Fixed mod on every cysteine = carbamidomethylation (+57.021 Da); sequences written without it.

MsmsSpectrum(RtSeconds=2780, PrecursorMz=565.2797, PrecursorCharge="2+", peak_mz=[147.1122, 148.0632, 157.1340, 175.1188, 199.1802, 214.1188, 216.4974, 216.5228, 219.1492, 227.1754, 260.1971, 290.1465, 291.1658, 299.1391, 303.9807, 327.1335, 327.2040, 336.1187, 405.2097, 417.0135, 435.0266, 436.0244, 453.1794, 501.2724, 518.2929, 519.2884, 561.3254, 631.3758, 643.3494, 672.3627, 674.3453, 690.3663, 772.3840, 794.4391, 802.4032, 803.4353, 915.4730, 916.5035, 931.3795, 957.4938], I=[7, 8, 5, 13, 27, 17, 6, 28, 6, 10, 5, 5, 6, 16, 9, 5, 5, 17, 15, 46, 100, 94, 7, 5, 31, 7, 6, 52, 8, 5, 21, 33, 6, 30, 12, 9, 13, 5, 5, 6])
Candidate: GDYYIINGSK
Confidence in the match: 0.99
Chemical formula: C51H76N12O17
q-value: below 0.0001
From protein: Short/branched chain specific acyl-CoA dehydrogenase, mitochondrial (ACADSB, Q5EAD4)
Location: 196-205
Protein's organism: Bos taurus
Order not shown by the fragments: G1-D2, G8-S9
Peak assignments:
- y1, 147.1122
- y3, 291.1658
- b3, 336.1187
- y4, 405.2097
- y5, 518.2929
- y6, 631.3758
- y7, 794.4391
- y8, 957.4938

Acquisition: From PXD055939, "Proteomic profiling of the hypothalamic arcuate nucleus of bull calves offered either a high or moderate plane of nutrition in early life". The sample was taken from Bos taurus. Recorded for this sample: material: hypothalamic arcuate nucleus. Digestion of the proteins employed trypsin. Which instrument and fragmentation? Q Exactive HF and HCD.